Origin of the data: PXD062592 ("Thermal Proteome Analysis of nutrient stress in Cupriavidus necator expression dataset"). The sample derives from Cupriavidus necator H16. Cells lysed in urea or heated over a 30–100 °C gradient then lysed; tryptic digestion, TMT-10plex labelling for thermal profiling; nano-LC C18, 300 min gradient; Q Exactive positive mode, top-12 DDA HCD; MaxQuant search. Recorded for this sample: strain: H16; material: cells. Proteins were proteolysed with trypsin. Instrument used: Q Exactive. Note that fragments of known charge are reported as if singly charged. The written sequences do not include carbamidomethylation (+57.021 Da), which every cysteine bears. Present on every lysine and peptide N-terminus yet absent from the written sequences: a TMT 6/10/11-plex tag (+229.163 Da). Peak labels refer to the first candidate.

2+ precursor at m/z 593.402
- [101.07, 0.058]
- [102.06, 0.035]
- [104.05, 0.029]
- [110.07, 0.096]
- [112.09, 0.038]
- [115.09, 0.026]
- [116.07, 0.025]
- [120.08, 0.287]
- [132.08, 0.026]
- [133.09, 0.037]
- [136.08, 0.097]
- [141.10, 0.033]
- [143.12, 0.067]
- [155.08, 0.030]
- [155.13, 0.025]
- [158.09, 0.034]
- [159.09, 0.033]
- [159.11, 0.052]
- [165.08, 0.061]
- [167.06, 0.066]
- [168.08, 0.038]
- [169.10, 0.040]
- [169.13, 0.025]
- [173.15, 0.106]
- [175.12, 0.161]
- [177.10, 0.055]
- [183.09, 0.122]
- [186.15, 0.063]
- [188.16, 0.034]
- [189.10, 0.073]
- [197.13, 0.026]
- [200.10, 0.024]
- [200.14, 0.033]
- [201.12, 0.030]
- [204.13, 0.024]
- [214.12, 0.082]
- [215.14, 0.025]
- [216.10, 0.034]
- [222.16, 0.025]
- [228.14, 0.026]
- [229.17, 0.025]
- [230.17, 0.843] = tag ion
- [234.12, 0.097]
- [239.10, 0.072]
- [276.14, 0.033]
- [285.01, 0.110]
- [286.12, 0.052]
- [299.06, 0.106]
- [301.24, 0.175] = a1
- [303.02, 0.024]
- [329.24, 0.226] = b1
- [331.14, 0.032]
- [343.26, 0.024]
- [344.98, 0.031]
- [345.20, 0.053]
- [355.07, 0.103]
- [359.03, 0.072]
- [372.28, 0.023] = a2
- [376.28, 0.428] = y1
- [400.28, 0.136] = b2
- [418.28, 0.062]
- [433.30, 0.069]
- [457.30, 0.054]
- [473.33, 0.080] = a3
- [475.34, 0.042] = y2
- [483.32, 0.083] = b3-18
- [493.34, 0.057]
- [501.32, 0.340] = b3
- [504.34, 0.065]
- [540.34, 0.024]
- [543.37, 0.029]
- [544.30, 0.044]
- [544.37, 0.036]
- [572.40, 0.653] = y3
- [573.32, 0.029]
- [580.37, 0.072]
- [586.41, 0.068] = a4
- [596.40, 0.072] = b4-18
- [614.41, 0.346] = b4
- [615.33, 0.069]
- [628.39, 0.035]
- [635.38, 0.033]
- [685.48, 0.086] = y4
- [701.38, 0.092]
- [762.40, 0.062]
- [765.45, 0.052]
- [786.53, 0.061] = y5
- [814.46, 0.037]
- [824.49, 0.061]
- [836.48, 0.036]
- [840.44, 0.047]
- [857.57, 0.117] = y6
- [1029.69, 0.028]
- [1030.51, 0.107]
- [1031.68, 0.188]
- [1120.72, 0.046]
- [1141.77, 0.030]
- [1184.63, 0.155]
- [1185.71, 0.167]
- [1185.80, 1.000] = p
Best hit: VATIPVK (0.99)
Modified residues: only the fixed ones; Explained intensity: 50%; Source protein: Acetoacetyl-CoA reductase (phaB, P14697); Neutral mass: 1184.789 Da; Termini: one end was not made by the enzyme